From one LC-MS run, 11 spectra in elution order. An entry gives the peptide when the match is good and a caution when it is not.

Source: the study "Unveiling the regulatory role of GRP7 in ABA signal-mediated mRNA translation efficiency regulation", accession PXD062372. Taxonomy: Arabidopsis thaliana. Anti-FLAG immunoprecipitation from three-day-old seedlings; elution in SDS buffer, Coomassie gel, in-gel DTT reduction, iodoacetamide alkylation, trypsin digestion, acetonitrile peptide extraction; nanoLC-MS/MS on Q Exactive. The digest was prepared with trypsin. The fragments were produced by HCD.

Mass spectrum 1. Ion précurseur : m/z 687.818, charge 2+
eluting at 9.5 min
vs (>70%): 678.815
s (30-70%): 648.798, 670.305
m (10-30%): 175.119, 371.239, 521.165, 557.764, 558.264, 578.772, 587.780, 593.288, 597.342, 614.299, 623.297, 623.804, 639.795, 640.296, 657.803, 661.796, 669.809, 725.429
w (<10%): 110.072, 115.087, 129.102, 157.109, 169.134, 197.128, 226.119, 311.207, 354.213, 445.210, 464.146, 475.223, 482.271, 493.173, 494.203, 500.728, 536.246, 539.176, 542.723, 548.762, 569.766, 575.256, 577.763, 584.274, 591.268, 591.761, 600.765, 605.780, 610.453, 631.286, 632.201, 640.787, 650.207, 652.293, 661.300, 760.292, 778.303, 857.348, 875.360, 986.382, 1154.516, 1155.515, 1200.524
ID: no confident match

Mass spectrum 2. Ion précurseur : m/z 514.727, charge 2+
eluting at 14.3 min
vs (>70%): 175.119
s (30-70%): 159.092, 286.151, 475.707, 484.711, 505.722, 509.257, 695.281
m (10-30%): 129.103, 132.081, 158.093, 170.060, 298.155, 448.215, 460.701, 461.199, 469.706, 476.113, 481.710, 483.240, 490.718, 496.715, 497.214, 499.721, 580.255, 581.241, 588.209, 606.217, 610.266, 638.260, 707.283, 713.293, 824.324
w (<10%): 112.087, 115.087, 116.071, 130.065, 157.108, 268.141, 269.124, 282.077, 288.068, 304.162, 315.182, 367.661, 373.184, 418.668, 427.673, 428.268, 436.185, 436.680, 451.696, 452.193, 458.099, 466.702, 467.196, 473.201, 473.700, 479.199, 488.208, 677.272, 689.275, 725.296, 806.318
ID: WKIDGSER, carrying a calcium ion in place of two protons (+37.947 Da) at an undetermined site
ID confidence: 90%
Annotation: 175.119 y1; 304.162 y2; 448.215 y4; 315.182 b2; 428.268 b3; 581.241 b4; 638.260 b5; 725.296 b6; 427.673 b7^2+; 157.108 y1-H2O; 158.093 y1-NH3; 286.151 y2-H2O; 373.184 y3-H2O; 298.155 b2-NH3; 707.283 b6-H2O; 418.668 b7-H2O^2+; 610.266 a5; 505.722 precursor-H2O^2+; 112.087 imm(R-NH3); 159.092 imm(W)

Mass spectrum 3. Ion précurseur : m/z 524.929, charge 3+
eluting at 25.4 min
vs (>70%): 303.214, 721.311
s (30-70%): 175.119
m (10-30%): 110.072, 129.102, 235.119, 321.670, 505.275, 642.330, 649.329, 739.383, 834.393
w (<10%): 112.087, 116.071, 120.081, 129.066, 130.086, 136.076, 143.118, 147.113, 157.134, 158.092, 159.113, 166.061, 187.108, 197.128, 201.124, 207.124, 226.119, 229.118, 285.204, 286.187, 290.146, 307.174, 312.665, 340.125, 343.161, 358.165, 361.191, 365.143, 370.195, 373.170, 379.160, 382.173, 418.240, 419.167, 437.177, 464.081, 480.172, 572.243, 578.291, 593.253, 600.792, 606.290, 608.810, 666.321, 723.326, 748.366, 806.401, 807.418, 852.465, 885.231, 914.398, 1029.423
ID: GALDGGLDIPHSDKR, carrying a sodium ion in place of a proton (+21.982 Da) at an undetermined site
ID confidence: 90%
Annotation: 175.119 y1; 303.214 y2; 418.240 y3; 505.275 y4; 642.330 y5; 321.670 y5^2+; 739.383 y6; 370.195 y6^2+; 852.465 y7; 666.321 y12^2+; 129.066 b2; 379.160 b4; 606.290 b7; 721.311 b8; 834.393 b9; 158.092 y1-NH3; 285.204 y2-H2O; 286.187 y2-NH3; 312.665 y5-H2O^2+; 361.191 y6-H2O^2+; 578.291 a7; 806.401 a9; 201.124 int. LD-CO; 207.124 int. PH-CO; 229.118 int. LD; 235.119 int. PH; 340.125 int. HSD; 343.161 int. GGLD; 365.143 int. LD[+21.9819]GG; 437.177 int. PHSD; 110.072 imm(H); 112.087 imm(R-NH3)

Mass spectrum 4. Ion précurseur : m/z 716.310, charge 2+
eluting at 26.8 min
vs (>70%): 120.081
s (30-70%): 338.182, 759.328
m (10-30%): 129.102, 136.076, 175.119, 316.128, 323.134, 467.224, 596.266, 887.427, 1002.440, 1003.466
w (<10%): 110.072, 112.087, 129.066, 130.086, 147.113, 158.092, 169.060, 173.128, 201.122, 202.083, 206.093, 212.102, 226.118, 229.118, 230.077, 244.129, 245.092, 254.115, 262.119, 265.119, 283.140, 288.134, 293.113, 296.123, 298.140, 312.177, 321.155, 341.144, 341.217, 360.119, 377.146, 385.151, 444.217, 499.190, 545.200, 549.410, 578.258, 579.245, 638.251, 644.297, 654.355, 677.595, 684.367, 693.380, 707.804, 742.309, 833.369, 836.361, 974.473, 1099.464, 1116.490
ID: AN[-17.0265]FNDKYEEYR
ID confidence: 70%
Annotation: 175.119 y1; 338.182 y2; 467.224 y3; 596.266 y4; 759.328 y5; 887.427 y6; 444.217 y6^2+; 1002.440 y7; 1116.490 y8; 169.060 b2; 316.128 b3; 545.200 b5; 836.361 b7; 158.092 y1-NH3; 321.155 y2-NH3; 578.258 y4-H2O; 579.245 y4-NH3; 742.309 y5-NH3; 1099.464 y8-NH3; 288.134 a3; 707.804 precursor-NH3^2+; 202.083 int. ND-CO; 230.077 int. ND; 244.129 int. DK; 245.092 int. N[-17.0265]F; 262.119 int. FN; 265.119 int. YE-CO; 293.113 int. YE; 377.146 int. FND; 112.087 imm(R-NH3); 120.081 imm(F); 136.076 imm(Y)

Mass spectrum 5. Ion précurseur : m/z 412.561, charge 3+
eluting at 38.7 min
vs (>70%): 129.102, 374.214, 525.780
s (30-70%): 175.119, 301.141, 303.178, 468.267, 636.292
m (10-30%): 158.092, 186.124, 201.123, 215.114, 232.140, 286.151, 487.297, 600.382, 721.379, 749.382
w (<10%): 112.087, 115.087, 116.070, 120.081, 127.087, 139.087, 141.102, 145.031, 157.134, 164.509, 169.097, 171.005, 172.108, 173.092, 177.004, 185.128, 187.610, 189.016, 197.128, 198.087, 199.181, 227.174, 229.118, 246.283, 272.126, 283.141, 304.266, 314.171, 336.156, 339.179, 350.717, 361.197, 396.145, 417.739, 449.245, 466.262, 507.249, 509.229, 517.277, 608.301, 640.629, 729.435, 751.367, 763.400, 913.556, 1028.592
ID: GKDLAELIAAGR + a sodium ion in place of a proton (+21.982 Da) (site open)
ID confidence: 90%
Annotation: 175.119 y1; 232.140 y2; 303.178 y3; 374.214 y4; 187.610 y4^2+; 487.297 y5; 600.382 y6; 729.435 y7; 913.556 y9; 525.780 y10^2+; 186.124 b2; 507.249 b5; 636.292 b6; 749.382 b7; 158.092 y1-NH3; 215.114 y2-NH3; 286.151 y3-NH3; 169.097 b2-NH3; 608.301 a6; 721.379 a7; 157.134 int. LA-CO; 185.128 int. LA; 199.181 int. LI-CO; 227.174 int. LI; 314.171 int. LAE; 112.087 imm(R-NH3)

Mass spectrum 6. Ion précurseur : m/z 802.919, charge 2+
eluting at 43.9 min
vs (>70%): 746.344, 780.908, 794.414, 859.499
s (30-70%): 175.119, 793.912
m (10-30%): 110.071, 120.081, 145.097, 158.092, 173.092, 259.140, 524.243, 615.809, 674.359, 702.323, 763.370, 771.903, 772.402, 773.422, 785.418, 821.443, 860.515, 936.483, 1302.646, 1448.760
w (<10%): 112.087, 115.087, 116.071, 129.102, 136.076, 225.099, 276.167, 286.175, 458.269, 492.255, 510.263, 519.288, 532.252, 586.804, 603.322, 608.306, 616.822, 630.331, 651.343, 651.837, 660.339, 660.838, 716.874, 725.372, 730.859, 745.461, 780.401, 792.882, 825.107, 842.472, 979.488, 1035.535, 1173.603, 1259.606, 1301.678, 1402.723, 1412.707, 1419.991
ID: TALSHVDNLISGVTR with a sodium ion in place of a proton (+21.982 Da) (unlocalised)
ID confidence: 90%
Annotation: 175.119 y1; 276.167 y2; 519.288 y5; 745.461 y7; 859.499 y8; 616.822 y11^2+; 660.339 y12^2+; 716.874 y13^2+; 173.092 b2; 286.175 b3; 510.263 b5; 746.344 b7; 615.809 b12^2+; 158.092 y1-NH3; 259.140 y2-NH3; 842.472 y8-NH3; 979.488 y9-NH3; 608.306 y11-NH3^2+; 1302.646 y12-NH3; 492.255 b5-H2O; 1412.707 b14-H2O; 145.097 a2; 793.912 precursor-H2O^2+; 794.414 precursor-NH3^2+; 225.099 int. SH; 110.071 imm(H); 112.087 imm(R-NH3); 660.838 y12^2+ 13C

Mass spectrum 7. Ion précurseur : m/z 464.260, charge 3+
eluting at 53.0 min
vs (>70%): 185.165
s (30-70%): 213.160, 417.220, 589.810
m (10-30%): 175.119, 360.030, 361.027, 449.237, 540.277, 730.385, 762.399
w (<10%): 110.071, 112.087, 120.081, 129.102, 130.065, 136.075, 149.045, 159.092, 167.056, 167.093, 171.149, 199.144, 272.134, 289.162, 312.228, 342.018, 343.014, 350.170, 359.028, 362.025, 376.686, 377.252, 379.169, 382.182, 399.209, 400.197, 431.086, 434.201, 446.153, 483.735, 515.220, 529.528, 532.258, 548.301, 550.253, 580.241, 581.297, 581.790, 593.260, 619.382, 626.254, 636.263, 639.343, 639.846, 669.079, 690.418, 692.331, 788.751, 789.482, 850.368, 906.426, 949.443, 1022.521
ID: LVVIVDVVDQNR + a sodium ion in place of a proton (+21.982 Da) (site open)
ID confidence: 90%
Annotation: 175.119 y1; 289.162 y2; 417.220 y3; 730.385 y6; 434.201 y7^2+; 483.735 y8^2+; 540.277 y9^2+; 589.810 y10^2+; 639.343 y11^2+; 213.160 b2; 312.228 b3; 272.134 y2-NH3; 399.209 y3-H2O; 400.197 y3-NH3; 515.220 y4-NH3; 850.368 y7-NH3; 949.443 y8-NH3; 581.297 y10-NH3^2+; 185.165 a2; 171.149 int. VV-CO; 199.144 int. VV; 350.170 int. IVD[+21.9819]; 449.237 int. VIVD[+21.9819]; 112.087 imm(R-NH3); 639.846 y11^2+ 13C

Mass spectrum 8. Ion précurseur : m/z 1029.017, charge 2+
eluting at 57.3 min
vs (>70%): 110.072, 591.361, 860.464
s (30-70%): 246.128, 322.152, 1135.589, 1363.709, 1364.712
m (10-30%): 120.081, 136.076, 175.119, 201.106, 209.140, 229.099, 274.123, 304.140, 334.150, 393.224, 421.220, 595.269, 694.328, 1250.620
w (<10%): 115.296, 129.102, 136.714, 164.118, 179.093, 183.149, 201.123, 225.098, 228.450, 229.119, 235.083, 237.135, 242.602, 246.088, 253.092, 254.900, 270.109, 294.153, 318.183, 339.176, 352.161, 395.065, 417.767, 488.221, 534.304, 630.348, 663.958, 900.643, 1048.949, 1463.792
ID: VC[+71.0371]PSHVLDFQPGDAFVVR
ID confidence: 40%
Annotation: 175.119 y1; 591.361 y5; 860.464 y8; 1135.589 y10; 1250.620 y11; 1363.709 y12; 274.123 b2; 595.269 b5; 694.328 b6; 246.128 a2; 201.123 int. LD-CO; 209.140 int. HV-CO; 225.098 int. SH; 229.119 int. LD; 237.135 int. HV; 270.109 int. PGD; 304.140 int. PSH-H2O; 318.183 int. AFV; 322.152 int. PSH; 421.220 int. PSHV; 534.304 int. PSHVL; 110.072 imm(H); 120.081 imm(F); 1364.712 y12 13C

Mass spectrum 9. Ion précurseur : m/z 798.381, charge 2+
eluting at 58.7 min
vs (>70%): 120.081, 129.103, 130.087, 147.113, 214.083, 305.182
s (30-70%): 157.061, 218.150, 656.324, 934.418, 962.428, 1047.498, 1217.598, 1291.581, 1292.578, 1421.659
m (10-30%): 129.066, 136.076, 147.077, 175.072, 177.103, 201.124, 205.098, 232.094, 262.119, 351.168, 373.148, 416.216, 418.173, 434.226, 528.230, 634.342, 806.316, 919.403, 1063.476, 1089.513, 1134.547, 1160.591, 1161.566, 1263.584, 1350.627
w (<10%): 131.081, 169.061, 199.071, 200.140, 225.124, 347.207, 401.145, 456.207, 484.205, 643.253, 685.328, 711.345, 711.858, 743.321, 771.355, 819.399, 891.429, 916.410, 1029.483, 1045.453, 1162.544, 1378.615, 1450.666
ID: SSGFGLIYDTVESAK with a sodium ion in place of a proton (+21.982 Da) (unlocalised)
ID confidence: 90%
Annotation: 147.113 y1; 218.150 y2; 305.182 y3; 434.226 y4; 634.342 y6; 771.355 y7; 934.418 y8; 1047.498 y9; 1160.591 y10; 1217.598 y11; 711.345 y13^2+; 175.072 b2; 232.094 b3; 962.428 b9; 1063.476 b10; 1162.544 b11; 1291.581 b12; 1378.615 b13; 129.103 y1-H2O; 130.087 y1-NH3; 200.140 y2-H2O; 201.124 y2-NH3; 416.216 y4-H2O; 916.410 y8-H2O; 1029.483 y9-H2O; 157.061 b2-H2O; 214.083 b3-H2O; 418.173 b5-H2O; 1045.453 b10-H2O; 147.077 a2; 1134.547 a11; 1263.584 a12; 1350.627 a13; 177.103 int. GF-CO; 205.098 int. GF; 262.119 int. GFG; 120.081 imm(F); 136.076 imm(Y); 1292.578 b12 13C

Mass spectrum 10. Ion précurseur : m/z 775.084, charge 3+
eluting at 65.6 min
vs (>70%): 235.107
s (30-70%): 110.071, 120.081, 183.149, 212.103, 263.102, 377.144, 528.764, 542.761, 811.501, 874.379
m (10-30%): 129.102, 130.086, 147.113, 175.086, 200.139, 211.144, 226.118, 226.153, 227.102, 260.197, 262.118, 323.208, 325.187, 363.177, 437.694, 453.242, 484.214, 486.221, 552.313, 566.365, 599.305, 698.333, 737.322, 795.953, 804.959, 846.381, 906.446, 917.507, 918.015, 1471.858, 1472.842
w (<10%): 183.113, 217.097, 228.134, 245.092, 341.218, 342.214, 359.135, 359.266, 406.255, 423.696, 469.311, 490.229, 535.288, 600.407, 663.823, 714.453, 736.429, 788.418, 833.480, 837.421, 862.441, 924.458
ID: unassigned

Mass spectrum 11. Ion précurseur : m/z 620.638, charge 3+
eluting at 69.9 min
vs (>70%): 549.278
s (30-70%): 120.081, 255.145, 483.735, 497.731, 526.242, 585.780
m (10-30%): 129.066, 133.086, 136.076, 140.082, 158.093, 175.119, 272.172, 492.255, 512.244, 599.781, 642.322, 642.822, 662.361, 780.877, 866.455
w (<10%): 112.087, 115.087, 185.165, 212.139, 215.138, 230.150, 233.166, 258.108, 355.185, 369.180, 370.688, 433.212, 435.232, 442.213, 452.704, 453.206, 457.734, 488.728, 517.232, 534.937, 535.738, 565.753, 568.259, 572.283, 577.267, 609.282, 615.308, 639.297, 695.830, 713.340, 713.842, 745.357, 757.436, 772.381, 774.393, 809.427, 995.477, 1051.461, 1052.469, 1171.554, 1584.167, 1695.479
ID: GAELVLFPEGFIGGYPR + a calcium ion in place of two protons (+37.947 Da) (site open)
ID confidence: 90%
Annotation: 175.119 y1; 272.172 y2; 435.232 y3; 492.255 y4; 549.278 y5; 662.361 y6; 809.427 y7; 866.455 y8; 517.232 y9^2+; 565.753 y10^2+; 639.297 y11^2+; 695.830 y12^2+; 745.357 y13^2+; 534.937 y14^3+; 129.066 b2; 258.108 b3; 1051.461 b10; 158.093 y1-NH3; 255.145 y2-NH3; 112.087 imm(R-NH3); 120.081 imm(F); 136.076 imm(Y)